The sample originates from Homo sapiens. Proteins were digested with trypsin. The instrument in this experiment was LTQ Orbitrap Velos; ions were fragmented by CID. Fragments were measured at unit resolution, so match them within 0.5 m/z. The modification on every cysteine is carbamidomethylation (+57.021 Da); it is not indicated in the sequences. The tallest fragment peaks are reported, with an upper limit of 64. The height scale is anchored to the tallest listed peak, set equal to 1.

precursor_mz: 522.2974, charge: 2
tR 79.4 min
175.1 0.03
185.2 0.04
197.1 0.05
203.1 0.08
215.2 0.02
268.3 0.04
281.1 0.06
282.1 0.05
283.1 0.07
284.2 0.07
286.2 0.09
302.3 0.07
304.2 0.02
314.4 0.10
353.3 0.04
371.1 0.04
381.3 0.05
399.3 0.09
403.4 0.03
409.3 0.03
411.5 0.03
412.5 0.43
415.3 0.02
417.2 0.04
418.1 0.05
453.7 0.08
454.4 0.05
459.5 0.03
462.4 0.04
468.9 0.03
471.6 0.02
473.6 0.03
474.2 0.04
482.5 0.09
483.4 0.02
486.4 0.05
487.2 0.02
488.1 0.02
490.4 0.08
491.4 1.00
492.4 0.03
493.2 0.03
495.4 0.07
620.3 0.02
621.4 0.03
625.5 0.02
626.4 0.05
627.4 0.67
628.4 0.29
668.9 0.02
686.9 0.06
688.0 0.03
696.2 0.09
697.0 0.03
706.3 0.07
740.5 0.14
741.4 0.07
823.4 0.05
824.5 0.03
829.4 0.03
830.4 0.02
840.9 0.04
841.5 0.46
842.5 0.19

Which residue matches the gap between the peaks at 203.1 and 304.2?
Delta = 101.1; match: threonine (T) (residue mass 101.0).

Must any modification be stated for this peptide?
Yes. Modification list: a heavy SILAC label on K9.

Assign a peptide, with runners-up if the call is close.
TTTLPVEFK[+8.0142]
Conf.: very high

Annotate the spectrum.
302.3: y2, 627.4: y5, 314.4: y5++, 740.5: y6, 841.5: y7, 203.1: b2, 304.2: b3, 417.2: b4, 284.2: y2-H2O, 823.4: y7-H2O, 412.5: y7-H2O++, 286.2: b3-H2O, 399.3: b4-H2O, 175.1: a2, 628.4: y5 isotope, 741.4: y6 isotope, 842.5: y7 isotope

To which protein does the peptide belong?
CCN family member 2 (CCN2, P29279), residues 298 to 306.

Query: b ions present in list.
b2, b3 and b4.

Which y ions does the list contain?
y2, y5, y6 and y7.